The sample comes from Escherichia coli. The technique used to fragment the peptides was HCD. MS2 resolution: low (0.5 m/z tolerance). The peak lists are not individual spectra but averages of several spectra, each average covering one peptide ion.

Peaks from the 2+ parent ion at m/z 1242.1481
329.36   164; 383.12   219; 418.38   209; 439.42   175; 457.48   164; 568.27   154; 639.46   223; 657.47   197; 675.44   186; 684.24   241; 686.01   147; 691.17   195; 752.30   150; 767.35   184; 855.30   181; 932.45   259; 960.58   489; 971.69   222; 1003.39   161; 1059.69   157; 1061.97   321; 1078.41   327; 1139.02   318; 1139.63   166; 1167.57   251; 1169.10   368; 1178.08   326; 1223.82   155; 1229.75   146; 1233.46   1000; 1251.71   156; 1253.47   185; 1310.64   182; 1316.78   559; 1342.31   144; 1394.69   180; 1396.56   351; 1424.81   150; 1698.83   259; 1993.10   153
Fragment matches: 418.38 (y4); 675.44 (y6 +WA); 932.45 (y8 +EQ); 1003.39 (y9 +A); 1316.78 (y12 +GKK); 1698.83 (y16); 1078.41 (y20++); 329.36 (b3 +TNL); 457.48 (b4 +Q); 657.47 (b6 +EA); 1167.57 (b11); 1169.10 (b22++); 439.42 (b4-H2O); 568.27 (b5-H2O); 639.46 (b6-H2O); 767.35 (b7-H2O); 1139.63 (a11); 1233.46 (parent-H2O++)
Top candidate: TNLQEAQPLGN[+0.9840]GKKAEQWATGLK (90%)
Share of listed intensity explained: 51%
Protein: Outer membrane porin F (ompF, P02931)
Protein positions: 219-241
Taxon: Escherichia coli
Order not shown by the fragments: T1-L3, E5-A6, P8-N11, G12-K14, E16-Q17, W18-A19, T20-L22